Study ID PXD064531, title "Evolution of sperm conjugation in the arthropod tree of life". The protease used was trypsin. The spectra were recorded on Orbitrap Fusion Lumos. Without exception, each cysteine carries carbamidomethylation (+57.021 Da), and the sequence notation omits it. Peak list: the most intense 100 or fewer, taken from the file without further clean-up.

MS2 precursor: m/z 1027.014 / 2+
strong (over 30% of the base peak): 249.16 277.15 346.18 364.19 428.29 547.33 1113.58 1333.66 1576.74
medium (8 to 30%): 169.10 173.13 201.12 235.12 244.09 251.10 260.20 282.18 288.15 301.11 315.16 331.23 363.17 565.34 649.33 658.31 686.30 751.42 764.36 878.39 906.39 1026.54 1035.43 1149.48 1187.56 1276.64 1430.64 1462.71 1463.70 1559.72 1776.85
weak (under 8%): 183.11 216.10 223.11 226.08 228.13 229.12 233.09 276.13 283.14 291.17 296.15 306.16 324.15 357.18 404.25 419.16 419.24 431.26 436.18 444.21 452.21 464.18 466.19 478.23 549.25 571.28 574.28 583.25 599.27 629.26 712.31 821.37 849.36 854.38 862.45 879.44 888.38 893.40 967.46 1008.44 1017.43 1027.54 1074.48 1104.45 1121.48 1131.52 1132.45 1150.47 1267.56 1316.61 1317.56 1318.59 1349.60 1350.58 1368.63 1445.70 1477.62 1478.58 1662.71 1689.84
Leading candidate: IYSINEGYSFQWHPAIK
Certainty: 0.99
Formula: C98H137N23O26
Theoretical neutral mass: 2052.0105 Da
Bonds covered: 12 of 16
Measured neutral mass: 2052.013 Da
Order not shown by the fragments: I1-Y2, S9-Q11, I16-K17
Fragment annotation: 169.10 PA internal | 173.13 SI-CO internal | 183.11 SI-H2O internal | 201.12 SI internal | 216.10 NE-CO internal | 223.11 YS-CO internal | 226.08 NE-H2O internal | 228.13 IN internal | 233.09 YS-H2O internal | 235.12 HP internal | 244.09 NE internal | 249.16 a2+ | 251.10 YS internal | 260.20 y2+ | 276.13 FQ internal | 277.15 b2+ | 282.18 PAI internal | 296.15 WH-CO internal | 301.11 NEG internal | 306.16 HPA internal | 315.16 SIN internal | 324.15 WH internal | 331.23 y3+ | 346.18 b3-H2O+ | 357.18 INE internal | 363.17 SFQ internal | 364.19 b3+ | 419.24 HPAI internal | 428.29 y4+ | 444.21 SINE internal | 452.21 QWH internal | 464.18 NEGY internal | 478.23 YSIN internal | 549.25 SFQW internal | 565.34 y5+ | 574.28 b5-NH3+ | 599.27 FQWH internal | 751.42 y6+ | 862.45 y7-NH3+ | 1113.58 y9+ | 1276.64 y10+ | 1333.66 y11+ | 1462.71 y12+ | 1559.72 y13-NH3+ | 1576.74 y13+ | 1689.84 y14+